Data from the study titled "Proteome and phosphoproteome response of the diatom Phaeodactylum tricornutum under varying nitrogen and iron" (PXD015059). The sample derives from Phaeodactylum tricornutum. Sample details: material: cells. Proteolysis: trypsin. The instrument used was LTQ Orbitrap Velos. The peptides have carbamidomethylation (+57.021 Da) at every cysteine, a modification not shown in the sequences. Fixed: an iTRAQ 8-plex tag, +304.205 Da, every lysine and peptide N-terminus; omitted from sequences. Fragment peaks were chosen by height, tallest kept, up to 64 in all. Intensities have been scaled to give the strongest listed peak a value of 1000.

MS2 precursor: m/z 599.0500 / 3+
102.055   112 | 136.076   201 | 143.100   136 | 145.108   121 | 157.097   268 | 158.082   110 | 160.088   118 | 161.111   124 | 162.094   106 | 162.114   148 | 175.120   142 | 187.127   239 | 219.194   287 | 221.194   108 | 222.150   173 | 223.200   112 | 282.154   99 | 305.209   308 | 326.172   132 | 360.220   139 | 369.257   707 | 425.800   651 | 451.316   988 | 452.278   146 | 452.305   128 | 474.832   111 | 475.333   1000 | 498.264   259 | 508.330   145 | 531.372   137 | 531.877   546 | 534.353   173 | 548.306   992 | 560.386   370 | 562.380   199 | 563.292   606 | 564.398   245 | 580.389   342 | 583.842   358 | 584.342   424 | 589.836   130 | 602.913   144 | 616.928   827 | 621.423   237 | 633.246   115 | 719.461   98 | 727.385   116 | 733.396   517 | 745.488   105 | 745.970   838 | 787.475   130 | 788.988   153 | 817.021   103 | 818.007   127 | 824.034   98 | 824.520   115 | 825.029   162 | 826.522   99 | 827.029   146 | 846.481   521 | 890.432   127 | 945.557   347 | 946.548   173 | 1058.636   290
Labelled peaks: 175.120: y1+ | 563.292: y5+ | 282.154: y5++ | 733.396: y7+ | 846.481: y8+ | 945.557: y9+ | 1058.636: y10+ | 369.257: b1++ | 425.800: b2++ | 475.333: b3++ | 531.877: b4++ | 560.386: b5++ | 616.928: b6++ | 136.076: immonium Y | 305.209: cleaved tag
Best candidate: KIVLGIPAYGR
Match confidence: 0.99
Theoretical neutral mass: 1794.1341 Da; Mass error: -3.3 ppm; Intensity explained: 41%; Backbone bonds with an ion: 7 of 10; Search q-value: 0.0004; Species: Phaeodactylum tricornutum; Precursor neutral mass: 1794.128 Da